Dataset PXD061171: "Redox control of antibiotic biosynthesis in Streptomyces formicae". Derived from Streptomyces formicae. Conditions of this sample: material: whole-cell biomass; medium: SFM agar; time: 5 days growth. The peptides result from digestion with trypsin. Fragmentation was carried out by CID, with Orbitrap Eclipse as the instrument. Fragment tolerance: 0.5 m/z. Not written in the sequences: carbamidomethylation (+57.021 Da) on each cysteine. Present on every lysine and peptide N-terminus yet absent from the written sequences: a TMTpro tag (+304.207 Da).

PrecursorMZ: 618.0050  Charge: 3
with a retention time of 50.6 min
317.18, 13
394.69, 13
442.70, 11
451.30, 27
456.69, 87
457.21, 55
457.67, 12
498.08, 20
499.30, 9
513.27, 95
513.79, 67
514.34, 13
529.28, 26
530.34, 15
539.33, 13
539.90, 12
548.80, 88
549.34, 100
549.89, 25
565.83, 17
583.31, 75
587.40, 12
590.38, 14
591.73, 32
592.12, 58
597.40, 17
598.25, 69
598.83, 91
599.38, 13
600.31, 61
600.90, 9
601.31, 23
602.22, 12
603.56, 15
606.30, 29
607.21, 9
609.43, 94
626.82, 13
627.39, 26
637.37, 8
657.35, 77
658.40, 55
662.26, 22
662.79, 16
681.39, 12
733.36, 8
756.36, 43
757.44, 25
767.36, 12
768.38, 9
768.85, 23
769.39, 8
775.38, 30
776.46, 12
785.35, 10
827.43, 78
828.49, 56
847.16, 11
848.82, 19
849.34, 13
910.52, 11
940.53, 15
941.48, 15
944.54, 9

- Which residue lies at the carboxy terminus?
  The residue is arginine (R).

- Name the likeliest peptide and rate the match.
  #1 QAAAEHLAVGAPDAAR	very strong, 99%

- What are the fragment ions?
  - y3, 317.18
- y5, 529.28
- y6, 600.31
- y7, 657.35
- y8, 756.36
- y9, 827.43
- y10, 940.53
- y11++, 539.33
- b5, 775.38
- b6++, 456.69
- b7++, 513.27
- b8++, 548.80
- b9++, 598.83
- b10++, 626.82
- b5 iso1, 776.46

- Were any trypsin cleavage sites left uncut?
  The peptide contains none.

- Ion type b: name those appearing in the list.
  b5, b6, b7, b8, b9 and b10.

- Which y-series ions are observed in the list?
  y3, y5, y6, y7, y8, y9, y10 and y11.